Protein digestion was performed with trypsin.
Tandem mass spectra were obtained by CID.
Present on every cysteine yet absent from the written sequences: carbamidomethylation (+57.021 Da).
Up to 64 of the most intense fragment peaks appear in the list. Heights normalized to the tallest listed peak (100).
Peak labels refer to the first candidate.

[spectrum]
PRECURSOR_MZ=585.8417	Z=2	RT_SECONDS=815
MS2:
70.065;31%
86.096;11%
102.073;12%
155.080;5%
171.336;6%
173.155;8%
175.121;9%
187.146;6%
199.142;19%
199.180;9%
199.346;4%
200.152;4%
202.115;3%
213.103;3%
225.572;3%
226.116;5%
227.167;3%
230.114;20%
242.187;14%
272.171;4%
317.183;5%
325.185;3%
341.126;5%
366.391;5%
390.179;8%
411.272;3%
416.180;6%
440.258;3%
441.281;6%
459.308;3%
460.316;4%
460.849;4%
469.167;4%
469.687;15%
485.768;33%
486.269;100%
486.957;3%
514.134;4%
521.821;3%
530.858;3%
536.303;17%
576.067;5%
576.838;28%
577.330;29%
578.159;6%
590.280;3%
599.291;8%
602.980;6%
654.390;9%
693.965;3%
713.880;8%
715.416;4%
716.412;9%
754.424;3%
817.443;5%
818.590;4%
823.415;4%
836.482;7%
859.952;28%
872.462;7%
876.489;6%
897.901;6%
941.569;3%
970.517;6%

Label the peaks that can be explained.
y1 at 175.121, y2 at 272.171, y6 at 715.416, y8 at 941.569, y9^2 at 521.821, b2 at 230.114, b3-18 at 325.185, a2 at 202.115, p-18^2 at 576.838, p-17^2 at 577.330, immonium P at 70.065, immonium L/I at 86.096

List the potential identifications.
QTLLLSDKPR - good

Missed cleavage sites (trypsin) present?
The peptide contains none.

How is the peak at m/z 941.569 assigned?
Ion y8 is the peak at m/z 941.569: the last 8 residues (LLLSDKPR), charge 1+.

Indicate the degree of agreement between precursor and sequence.
The calculated m/z comes out at 585.8457, for an error of -6.8 ppm.